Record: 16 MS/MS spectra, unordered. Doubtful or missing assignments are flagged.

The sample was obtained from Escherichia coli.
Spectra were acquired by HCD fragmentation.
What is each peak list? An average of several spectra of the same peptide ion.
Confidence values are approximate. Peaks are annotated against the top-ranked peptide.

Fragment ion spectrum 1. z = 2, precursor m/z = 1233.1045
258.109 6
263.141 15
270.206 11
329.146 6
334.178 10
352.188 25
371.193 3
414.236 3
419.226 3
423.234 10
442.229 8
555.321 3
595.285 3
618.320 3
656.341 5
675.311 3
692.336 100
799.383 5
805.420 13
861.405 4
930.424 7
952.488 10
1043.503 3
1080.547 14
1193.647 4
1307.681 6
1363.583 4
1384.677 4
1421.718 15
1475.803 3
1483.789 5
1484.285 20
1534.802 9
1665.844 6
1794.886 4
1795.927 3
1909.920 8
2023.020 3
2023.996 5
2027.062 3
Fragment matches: 423.234 = y3, 595.285 = y5, 692.336 = y6, 805.420 = y7, 952.488 = y8, 1080.547 = y9, 1307.681 = y11, 2023.996 = y17, 258.109 = b3, 329.146 = b4, 442.229 = b5, 799.383 = b8, 930.424 = b9, 1043.503 = b10, 675.311 = y6-NH3, 414.236 = a5, 371.193 = int DAAL
Sequence: ADAALLDEMIN[+0.9840]NIQFIPGDFTR, strong

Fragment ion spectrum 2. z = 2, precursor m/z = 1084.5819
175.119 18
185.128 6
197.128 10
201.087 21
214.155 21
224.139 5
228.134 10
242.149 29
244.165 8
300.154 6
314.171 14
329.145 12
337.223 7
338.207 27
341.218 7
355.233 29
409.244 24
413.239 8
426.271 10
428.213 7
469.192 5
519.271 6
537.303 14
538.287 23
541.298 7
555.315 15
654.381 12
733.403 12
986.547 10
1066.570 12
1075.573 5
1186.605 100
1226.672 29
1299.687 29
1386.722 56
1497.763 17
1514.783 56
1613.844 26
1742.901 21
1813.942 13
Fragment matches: 175.119 = y1, 519.271 = y4, 733.403 = y6, 986.547 = y9, 1186.605 = y11, 1299.687 = y12, 1386.722 = y13, 1514.783 = y14, 1613.844 = y15, 1742.901 = y16, 1813.942 = y17, 242.149 = b2, 355.233 = b3, 426.271 = b4, 555.315 = b5, 654.381 = b6, 1066.570 = y10-NH3, 1497.763 = y14-NH3, 224.139 = b2-H2O, 337.223 = b3-H2O, 338.207 = b3-NH3, 409.244 = b4-NH3, 537.303 = b5-H2O, 538.287 = b5-NH3, 214.155 = a2, 1075.573 = precursor-H2O++, 185.128 = int LA, 201.087 = int AE, 228.134 = int VQ, 300.154 = int AEV, 314.171 = int LAE, 413.239 = int LAEV, 428.213 = int AEVQ
Sequence: QLLAEVQSICPPGVTIMNVR, very strong

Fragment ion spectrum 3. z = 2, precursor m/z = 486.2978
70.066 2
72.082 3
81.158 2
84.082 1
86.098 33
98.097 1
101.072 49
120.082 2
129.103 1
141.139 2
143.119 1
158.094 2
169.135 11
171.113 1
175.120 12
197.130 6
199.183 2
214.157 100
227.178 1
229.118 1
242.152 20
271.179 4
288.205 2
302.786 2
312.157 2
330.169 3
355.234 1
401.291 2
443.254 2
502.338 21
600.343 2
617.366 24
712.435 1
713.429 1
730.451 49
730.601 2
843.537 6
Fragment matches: 175.120 = y1, 288.205 = y2, 401.291 = y3, 502.338 = y4, 617.366 = y5, 730.451 = y6, 843.537 = y7, 242.152 = b2, 355.234 = b3, 158.094 = y1-NH3, 271.179 = y2-NH3, 600.343 = y5-NH3, 712.435 = y6-H2O, 713.429 = y6-NH3, 101.072 = a1, 214.157 = a2, 199.183 = int LL-CO, 227.178 = int LL, 229.118 = int LD, 312.157 = int LDT-H2O, 330.169 = int LDT, 443.254 = int LLDT, 86.098 = imm(L/I)
Sequence: [+57.0215]-ALLDTLLR, very strong

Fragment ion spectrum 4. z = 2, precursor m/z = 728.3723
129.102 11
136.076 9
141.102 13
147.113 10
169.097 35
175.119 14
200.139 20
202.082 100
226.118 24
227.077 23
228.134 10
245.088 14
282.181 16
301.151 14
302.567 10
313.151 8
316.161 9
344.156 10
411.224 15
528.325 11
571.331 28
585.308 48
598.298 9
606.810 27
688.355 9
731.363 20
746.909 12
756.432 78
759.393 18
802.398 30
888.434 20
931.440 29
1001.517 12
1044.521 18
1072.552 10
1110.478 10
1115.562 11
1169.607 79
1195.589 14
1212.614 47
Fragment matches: 175.119 = y1, 528.325 = y4, 202.082 = b2, 301.151 = b3
Sequence: SNVPALEAC[+43.0058]PQKR, strong

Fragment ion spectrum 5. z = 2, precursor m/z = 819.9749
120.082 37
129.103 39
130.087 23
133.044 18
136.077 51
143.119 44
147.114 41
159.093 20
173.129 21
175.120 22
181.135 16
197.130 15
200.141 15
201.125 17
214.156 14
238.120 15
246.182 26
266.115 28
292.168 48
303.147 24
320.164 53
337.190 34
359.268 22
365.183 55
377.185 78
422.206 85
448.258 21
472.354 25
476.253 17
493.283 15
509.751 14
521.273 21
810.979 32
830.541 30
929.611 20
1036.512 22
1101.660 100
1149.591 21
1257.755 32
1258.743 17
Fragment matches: 147.114 = y1, 246.182 = y2, 359.268 = y3, 472.354 = y4, 830.541 = y8, 929.611 = y9, 1101.660 = y11, 1257.755 = y13, 129.103 = y1-H2O, 130.087 = y1-NH3, 266.115 = b2-NH3, 365.183 = b3-NH3, 422.206 = b4-NH3, 521.273 = b5-NH3, 1036.512 = b11-H2O, 1149.591 = b12-H2O, 810.979 = precursor-H2O++, 173.129 = int VT-CO, 197.130 = int PV, 201.125 = int VT, 1258.743 = y13 isotope
Sequence: [+57.0215]-QPVGVGDVTSGLLLVK, very strong

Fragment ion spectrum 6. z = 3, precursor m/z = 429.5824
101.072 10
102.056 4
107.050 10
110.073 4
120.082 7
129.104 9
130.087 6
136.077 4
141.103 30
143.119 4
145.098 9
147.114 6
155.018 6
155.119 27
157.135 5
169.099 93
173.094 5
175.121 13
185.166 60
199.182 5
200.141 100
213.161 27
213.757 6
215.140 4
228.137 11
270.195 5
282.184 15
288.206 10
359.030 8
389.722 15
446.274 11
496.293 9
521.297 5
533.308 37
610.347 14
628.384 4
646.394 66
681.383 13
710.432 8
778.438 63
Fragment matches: 175.121 = y1, 288.206 = y2, 610.347 = y6, 681.383 = y7, 778.438 = y8, 389.722 = y8++, 228.137 = b2, 270.195 = y2-H2O, 200.141 = a2, 282.184 = int IPA, 110.073 = imm(H)
Sequence: [+57.0215]-GIPALPAGGAHIR, very strong

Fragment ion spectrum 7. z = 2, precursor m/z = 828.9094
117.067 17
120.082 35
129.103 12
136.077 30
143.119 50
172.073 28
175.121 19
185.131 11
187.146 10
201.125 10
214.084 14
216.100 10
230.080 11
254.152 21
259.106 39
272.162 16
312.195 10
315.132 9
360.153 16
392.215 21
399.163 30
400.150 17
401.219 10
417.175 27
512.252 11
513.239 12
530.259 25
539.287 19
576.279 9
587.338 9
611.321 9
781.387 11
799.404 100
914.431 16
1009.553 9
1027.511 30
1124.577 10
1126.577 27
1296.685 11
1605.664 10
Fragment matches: 392.215 = y4, 539.287 = y5, 799.404 = y7, 914.431 = y8, 1027.511 = y9, 1126.577 = y10, 1296.685 = y12, 129.103 = y1-H2O, 781.387 = y7-H2O, 611.321 = y11-H2O++, 400.150 = b4-H2O, 513.239 = b5-H2O, 216.100 = int NT, 254.152 = int TGL-H2O, 272.162 = int TGL, 120.082 = imm(F), 136.077 = imm(Y)
Sequence: [+58.0055]-SNTGLVIDPYFSGTK, very strong

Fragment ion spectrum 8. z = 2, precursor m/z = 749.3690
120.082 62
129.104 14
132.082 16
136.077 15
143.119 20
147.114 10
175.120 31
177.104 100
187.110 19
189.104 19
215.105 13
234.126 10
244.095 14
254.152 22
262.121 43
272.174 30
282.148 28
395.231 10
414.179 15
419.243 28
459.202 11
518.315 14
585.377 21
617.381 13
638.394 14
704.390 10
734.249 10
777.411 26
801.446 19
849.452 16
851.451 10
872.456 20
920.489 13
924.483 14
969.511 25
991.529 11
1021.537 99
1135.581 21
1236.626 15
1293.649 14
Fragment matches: 175.120 = y1, 272.174 = y2, 419.243 = y3, 518.315 = y4, 617.381 = y5, 777.411 = y6, 924.483 = y7, 1021.537 = y8, 1135.581 = y9, 1236.626 = y10, 1293.649 = y11, 262.121 = b2, 459.202 = b4-H2O, 177.104 = a1, 234.126 = a2, 120.082 = imm(F)
Sequence: [+57.0215]-FGTNPFC[+57.0215]VVFPR, very strong

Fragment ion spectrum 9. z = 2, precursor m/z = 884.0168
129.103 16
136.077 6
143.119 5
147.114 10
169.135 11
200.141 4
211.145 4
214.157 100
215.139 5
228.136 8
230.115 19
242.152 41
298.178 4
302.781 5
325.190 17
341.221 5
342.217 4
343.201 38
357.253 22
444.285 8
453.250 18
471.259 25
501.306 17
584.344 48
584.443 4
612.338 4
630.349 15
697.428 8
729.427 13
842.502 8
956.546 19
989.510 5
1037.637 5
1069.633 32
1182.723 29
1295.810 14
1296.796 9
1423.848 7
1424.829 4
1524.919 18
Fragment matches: 147.114 = y1, 357.253 = y3, 444.285 = y4, 501.306 = y5, 630.349 = y6, 729.427 = y7, 842.502 = y8, 956.546 = y9, 1069.633 = y10, 1182.723 = y11, 1295.810 = y12, 1423.848 = y13, 1524.919 = y14, 129.103 = y1-H2O, 612.338 = y6-H2O, 215.139 = a2, 298.178 = int SPI, 325.190 = int ITQ-H2O, 341.221 = int ILN, 343.201 = int ITQ, 1296.796 = y12 isotope, 1424.829 = y13 isotope
Sequence: [+58.0055]-AITQLILNLVEGSPIK, very strong

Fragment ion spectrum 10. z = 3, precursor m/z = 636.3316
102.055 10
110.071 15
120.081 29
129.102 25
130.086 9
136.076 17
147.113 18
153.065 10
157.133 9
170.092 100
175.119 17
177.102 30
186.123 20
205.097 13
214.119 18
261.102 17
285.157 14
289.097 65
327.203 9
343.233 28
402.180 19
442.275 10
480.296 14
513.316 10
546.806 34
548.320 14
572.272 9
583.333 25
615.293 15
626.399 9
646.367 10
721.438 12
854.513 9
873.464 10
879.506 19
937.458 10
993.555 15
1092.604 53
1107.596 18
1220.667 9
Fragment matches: 147.113 = y1, 343.233 = y3, 480.296 = y4, 721.438 = y6, 879.506 = y8, 993.555 = y9, 1107.596 = y10, 1220.667 = y11, 646.367 = y12++, 129.102 = y1-H2O, 130.086 = y1-NH3, 285.157 = int NVA, 327.203 = int INV, 110.071 = imm(H)
Sequence: NM[+43.9898]INVALNNGTLQHPVK, very strong

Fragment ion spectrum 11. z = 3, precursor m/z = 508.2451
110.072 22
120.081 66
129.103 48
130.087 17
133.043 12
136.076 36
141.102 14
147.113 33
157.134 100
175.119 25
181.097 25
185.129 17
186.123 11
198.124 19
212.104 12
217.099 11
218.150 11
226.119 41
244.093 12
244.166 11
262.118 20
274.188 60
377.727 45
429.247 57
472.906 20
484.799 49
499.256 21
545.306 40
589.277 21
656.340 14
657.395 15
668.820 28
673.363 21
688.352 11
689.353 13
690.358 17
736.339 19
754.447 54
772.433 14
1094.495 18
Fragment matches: 147.113 = y1, 218.150 = y2, 429.247 = y4, 185.129 = b2, 129.103 = y1-H2O, 130.087 = y1-NH3, 157.134 = a2, 120.081 = imm(F)
Sequence: AIGK[+58.0055]TEQFC[+58.0055]PNAK, strong

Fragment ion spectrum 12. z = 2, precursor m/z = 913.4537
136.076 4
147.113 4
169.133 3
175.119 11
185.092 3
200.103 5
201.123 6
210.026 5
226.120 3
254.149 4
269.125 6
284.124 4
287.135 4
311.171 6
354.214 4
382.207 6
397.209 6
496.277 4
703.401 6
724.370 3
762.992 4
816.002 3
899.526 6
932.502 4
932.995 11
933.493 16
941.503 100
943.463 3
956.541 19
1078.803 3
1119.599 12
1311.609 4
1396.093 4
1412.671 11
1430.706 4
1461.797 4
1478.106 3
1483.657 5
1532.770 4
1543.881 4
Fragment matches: 147.113 = y1, 703.401 = y7, 899.526 = y9, 956.541 = y10, 1119.599 = y11, 200.103 = b3, 287.135 = b4, 201.123 = y2-NH3, 269.125 = b4-H2O, 382.207 = b5-H2O, 254.149 = int GPV, 136.076 = imm(Y)
Sequence: AGASLATC[+31.9898]YGPVSADVIAK, strong

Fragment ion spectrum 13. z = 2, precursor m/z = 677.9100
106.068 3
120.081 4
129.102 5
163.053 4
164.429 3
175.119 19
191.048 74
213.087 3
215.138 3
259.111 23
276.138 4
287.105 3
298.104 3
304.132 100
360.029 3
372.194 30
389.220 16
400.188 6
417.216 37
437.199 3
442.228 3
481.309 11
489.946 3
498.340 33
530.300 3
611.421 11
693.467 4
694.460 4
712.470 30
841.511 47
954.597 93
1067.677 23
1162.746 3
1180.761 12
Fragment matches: 175.119 = y1, 498.340 = y4, 611.421 = y5, 712.470 = y6, 841.511 = y7, 954.597 = y8, 1067.677 = y9, 1180.761 = y10, 481.309 = y4-NH3, 694.460 = y6-H2O, 1162.746 = y10-H2O, 215.138 = int TL
Sequence: [+43.0058]-MLIIETLPLLR, very strong

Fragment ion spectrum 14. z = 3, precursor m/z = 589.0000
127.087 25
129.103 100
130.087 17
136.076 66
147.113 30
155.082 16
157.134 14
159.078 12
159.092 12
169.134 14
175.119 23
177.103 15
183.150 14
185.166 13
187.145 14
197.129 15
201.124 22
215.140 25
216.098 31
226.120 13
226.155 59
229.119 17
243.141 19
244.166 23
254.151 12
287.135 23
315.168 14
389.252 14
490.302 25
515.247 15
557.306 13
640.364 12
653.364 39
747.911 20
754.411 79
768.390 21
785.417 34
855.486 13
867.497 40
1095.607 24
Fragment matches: 147.113 = y1, 389.252 = y3, 490.302 = y4, 653.364 = y5, 754.411 = y6, 867.497 = y7, 1095.607 = y9, 640.364 = y11++, 747.911 = y13++, 557.306 = b5, 785.417 = b7, 129.103 = y1-H2O, 130.087 = y1-NH3, 254.151 = b2-NH3, 127.087 = b2-H2O++, 768.390 = b7-NH3, 187.145 = int LT-CO, 197.129 = int LT-H2O, 201.124 = int LD-CO, 215.140 = int LT, 216.098 = int SQ, 229.119 = int LD, 287.135 = int SQA, 315.168 = int VSQ, 136.076 = imm(Y)
Sequence: [+43.0058]-KVSQALDILTYTNKK, strong; K[+43.0058]VSQALDILTYTNKK, very weak
These differ only in where the modification sits.

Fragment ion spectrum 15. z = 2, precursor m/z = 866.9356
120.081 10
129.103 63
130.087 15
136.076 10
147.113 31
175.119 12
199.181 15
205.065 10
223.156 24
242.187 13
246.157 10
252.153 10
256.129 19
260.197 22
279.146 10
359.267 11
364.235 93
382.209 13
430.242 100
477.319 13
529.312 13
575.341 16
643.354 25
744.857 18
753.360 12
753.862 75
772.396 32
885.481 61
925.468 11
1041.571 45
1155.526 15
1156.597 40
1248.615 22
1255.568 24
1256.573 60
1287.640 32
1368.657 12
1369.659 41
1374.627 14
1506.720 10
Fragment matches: 147.113 = y1, 260.197 = y2, 359.267 = y3, 575.341 = y5, 925.468 = y8, 1155.526 = y10, 1256.573 = y11, 1369.659 = y12, 1506.720 = y13, 753.862 = y13++, 364.235 = b3, 477.319 = b4, 1374.627 = b12, 129.103 = y1-H2O, 130.087 = y1-NH3, 242.187 = y2-H2O, 744.857 = y13-H2O++, 199.181 = a2, 120.081 = imm(F)
Sequence: IIHLTDDSF[+0.9840]DTDVLK, very strong

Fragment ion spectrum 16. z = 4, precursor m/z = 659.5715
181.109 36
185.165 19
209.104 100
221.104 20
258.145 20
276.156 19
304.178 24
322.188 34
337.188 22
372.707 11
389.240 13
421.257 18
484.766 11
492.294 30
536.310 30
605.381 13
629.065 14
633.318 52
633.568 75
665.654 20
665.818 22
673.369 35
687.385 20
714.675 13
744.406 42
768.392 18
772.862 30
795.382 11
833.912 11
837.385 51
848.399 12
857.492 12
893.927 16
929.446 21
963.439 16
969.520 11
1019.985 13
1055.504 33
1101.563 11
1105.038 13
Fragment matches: 276.156 = y2, 389.240 = y3, 536.310 = y4, 673.369 = y5, 337.188 = y5++, 744.406 = y6, 372.707 = y6++, 857.492 = y7, 1101.563 = y9, 209.104 = b2, 322.188 = b3, 421.257 = b4, 492.294 = b5, 605.381 = b6, 258.145 = y2-H2O, 484.766 = y8-H2O++, 304.178 = b3-H2O, 181.109 = a2
Sequence: HAIVAITEHM[+57.0215]C[+57.0215]DVDELAHFIEK, weak; HAIVAITEH[+57.0215]MC[+57.0215]DVDELAHFIEK, very weak; HAIVAITE[+57.0215]HMC[+57.0215]DVDELAHFIEK, very weak
These differ only in where the modification sits.